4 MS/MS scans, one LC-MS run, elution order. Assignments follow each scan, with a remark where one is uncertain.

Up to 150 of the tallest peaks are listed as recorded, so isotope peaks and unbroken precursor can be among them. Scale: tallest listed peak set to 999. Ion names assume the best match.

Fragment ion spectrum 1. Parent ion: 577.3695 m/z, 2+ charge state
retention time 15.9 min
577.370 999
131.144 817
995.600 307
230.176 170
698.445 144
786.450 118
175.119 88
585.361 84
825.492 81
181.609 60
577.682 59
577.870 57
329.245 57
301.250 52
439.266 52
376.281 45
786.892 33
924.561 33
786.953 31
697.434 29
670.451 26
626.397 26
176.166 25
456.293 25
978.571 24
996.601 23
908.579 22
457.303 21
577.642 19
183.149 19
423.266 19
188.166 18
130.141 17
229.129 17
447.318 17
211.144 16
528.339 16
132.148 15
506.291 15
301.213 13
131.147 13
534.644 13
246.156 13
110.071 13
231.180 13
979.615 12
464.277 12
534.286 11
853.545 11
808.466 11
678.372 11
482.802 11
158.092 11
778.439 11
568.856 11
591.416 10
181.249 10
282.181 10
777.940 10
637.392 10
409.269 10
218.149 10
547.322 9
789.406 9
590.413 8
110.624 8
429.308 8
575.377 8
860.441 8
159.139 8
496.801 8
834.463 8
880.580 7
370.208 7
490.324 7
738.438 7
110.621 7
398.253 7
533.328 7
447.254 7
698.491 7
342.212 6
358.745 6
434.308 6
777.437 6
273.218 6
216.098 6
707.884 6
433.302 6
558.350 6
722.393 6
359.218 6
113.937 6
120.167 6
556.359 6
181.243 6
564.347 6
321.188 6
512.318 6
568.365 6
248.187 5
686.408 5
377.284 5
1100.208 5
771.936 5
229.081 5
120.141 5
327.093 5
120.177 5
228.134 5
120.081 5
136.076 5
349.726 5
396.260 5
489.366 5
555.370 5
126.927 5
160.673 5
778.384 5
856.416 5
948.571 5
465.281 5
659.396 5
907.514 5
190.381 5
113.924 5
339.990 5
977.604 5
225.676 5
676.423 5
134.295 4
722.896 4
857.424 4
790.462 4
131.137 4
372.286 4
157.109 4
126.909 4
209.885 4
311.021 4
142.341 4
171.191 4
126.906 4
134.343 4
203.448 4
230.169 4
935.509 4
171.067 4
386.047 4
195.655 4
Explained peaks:
175.119	y(1) +R
246.156	y(2) +A
456.293	y(4) +PL
626.397	y(6) +GI
697.434	y(7) +A
825.492	y(8) +Q
329.245	b(1) +(+229.16)-V
457.303	b(2) +Q
528.339	b(3) +A
585.361	b(4) +G
698.445	b(5) +I
908.579	b(7) +PL
979.615	b(8) +A
157.109	y(1)-H2O
158.092	y(1)-NH3
229.129	y(2)-NH3
342.212	y(3)-NH3
439.266	y(4)-NH3
808.466	y(8)-NH3
301.250	a(1)
429.308	a(2)
880.580	a(7)
568.365	parent-H2O++
568.856	parent-NH3++
577.370	parent++
282.181	int. PLA
370.208	int. QAGI
230.169	whole tag
130.141	reporter ion
131.137	reporter ion
131.144	reporter ion
131.147	reporter ion
132.148	reporter ion M+1
577.870	parent++ M+1
Top candidate: (+229.16)-VQAGIPLAR (99%)
Observed mass: 1152.724 Da

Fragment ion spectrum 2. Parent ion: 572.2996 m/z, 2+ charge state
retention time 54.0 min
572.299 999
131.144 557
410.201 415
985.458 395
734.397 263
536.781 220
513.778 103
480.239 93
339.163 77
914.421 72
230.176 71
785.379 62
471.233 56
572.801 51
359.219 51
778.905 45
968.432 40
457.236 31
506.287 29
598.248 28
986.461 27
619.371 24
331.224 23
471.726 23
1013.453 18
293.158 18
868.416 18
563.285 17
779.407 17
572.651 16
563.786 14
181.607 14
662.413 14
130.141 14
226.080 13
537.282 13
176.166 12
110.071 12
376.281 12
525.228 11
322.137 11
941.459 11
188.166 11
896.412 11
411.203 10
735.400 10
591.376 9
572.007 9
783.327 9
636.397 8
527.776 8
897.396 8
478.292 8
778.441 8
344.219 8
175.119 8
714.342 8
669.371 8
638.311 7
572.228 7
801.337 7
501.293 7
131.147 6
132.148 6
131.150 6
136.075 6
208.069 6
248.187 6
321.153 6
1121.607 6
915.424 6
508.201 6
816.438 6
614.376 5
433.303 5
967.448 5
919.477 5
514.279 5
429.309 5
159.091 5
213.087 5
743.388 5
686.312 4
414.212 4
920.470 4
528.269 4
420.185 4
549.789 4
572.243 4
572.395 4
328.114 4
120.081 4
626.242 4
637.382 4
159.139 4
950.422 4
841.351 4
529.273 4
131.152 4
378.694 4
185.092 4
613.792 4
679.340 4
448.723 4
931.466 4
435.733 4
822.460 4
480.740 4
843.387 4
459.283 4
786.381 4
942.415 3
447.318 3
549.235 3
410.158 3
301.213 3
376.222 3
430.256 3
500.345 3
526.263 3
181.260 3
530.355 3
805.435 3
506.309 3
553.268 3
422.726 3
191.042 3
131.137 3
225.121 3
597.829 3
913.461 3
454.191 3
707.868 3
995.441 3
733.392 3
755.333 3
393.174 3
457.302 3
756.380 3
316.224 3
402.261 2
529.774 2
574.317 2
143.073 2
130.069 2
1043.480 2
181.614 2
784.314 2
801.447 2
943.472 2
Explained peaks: no ion series assigned
Top candidate: unidentified
Observed mass: 1142.585 Da

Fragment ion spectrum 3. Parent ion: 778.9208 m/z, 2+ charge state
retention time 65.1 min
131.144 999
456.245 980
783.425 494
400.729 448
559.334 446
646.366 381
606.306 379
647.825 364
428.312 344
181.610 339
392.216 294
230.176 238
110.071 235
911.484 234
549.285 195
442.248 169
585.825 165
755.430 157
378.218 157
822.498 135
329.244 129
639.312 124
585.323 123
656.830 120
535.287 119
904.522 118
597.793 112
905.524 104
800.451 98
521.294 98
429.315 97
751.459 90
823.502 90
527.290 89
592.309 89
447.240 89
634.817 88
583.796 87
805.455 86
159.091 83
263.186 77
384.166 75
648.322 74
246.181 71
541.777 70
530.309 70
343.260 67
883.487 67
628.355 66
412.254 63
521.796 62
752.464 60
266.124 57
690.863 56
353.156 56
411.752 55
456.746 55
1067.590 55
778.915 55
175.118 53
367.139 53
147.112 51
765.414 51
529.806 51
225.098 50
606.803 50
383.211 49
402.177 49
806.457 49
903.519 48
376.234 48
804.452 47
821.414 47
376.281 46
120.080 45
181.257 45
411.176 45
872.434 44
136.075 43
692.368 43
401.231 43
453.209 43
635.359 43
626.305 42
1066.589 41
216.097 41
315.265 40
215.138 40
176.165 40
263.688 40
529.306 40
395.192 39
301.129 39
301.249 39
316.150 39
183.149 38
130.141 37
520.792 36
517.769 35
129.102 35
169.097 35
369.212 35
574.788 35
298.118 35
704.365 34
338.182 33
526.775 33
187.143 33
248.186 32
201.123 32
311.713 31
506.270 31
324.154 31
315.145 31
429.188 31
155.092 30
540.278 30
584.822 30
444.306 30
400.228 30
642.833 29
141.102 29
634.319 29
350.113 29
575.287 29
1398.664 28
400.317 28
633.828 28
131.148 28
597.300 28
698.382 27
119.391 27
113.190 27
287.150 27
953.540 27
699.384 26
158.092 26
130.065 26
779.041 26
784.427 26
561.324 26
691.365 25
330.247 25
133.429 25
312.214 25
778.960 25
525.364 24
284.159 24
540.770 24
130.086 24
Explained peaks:
343.260	b(1) +(+229.16)-I
444.306	b(2) +T
559.334	b(3) +D
646.366	b(4) +S
783.425	b(5) +H
392.216	b(5)++
911.484	b(6) +Q
456.245	b(6)++
549.285	b(7)++ +W
606.306	b(8)++ +N
656.830	b(9)++ +T
628.355	b(4)-H2O
765.414	b(5)-H2O
383.211	b(5)-H2O++
447.240	b(6)-H2O++
540.278	b(7)-H2O++
540.770	b(7)-NH3++
597.300	b(8)-H2O++
597.793	b(8)-NH3++
647.825	b(9)-H2O++
704.365	b(10)-H2O++
315.265	a(1)
755.430	a(5)
883.487	a(6)
187.143	int. TL-CO
215.138	int. TL
216.097	int. NT
225.098	int. SH
266.124	int. HQ
287.150	int. QW-CO
301.129	int. WN
315.145	int. QW
353.156	int. SHQ
384.166	int. WNT-H2O
402.177	int. WNT
429.188	int. QWN
110.071	imm. H
159.091	imm. W
130.141	reporter ion
131.144	reporter ion
131.148	reporter ion
456.746	b(6)++ M+1
606.803	b(8)++ M+1
648.322	b(9)-H2O++ M+1
784.427	b(5) M+1
Top candidate: (+229.16)-ITDSHQWNTLL (85%); else something unlisted (15%)
Observed mass: 1555.827 Da

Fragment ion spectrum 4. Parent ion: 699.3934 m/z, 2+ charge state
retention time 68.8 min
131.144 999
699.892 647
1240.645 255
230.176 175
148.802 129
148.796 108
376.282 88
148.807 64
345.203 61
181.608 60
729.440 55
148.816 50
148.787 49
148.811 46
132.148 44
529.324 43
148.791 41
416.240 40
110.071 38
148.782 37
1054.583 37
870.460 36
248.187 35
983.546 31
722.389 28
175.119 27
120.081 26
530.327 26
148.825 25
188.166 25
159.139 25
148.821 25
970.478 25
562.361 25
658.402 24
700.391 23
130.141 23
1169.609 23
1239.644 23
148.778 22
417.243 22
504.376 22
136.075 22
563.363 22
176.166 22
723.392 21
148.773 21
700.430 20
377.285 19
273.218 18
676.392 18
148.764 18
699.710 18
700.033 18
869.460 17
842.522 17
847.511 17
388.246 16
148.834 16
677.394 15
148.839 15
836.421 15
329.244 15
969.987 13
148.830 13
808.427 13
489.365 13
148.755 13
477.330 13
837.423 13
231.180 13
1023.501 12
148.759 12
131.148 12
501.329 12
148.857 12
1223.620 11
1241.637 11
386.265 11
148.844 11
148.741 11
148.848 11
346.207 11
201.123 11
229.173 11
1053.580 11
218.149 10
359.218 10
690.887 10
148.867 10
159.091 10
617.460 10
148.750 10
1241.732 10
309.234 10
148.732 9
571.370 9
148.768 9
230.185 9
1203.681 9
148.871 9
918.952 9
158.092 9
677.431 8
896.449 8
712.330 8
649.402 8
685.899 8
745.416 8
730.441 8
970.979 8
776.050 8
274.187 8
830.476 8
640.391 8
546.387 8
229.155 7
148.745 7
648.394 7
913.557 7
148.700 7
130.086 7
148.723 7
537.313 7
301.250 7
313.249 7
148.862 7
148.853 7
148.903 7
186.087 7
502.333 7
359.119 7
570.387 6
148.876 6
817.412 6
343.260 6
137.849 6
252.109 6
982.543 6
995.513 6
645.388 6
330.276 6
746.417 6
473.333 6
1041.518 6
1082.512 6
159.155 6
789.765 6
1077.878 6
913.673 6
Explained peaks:
376.282	y(1) +K(+229.16)
562.361	y(2) +W
722.389	y(3) +C(+57.02)
869.460	y(4) +F
982.543	y(5) +L
1053.580	y(6) +A
345.203	b(1) +(+229.16)-D
416.240	b(2) +A
529.324	b(3) +L
676.392	b(4) +F
836.421	b(5) +C(+57.02)
388.246	a(2)
501.329	a(3)
648.394	a(4)
808.427	a(5)
690.887	parent-NH3++
120.081	imm. F
159.091	imm. W
130.141	reporter ion
131.144	reporter ion
131.148	reporter ion
132.148	reporter ion M+1
346.207	b(1) M+1
377.285	y(1) M+1
417.243	b(2) M+1
502.333	a(3) M+1
530.327	b(3) M+1
677.394	b(4) M+1
723.392	y(3) M+1
837.423	b(5) M+1
Top candidate: (+229.16)-DALFC(+57.02)WK(+229.16) (99%)
Observed mass: 1396.772 Da

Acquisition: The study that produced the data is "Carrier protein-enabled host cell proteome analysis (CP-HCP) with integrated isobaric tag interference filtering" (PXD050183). The sample was prepared from Escherichia coli. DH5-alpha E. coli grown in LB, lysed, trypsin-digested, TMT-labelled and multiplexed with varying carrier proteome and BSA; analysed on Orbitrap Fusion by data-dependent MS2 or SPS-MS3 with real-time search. Recorded for this sample: strain: DH5-alpha; material: cell lysate digest; medium: LB broth. Digest: trypsin. Mass spectrometer: Orbitrap Fusion. Fragmentation method: HCD.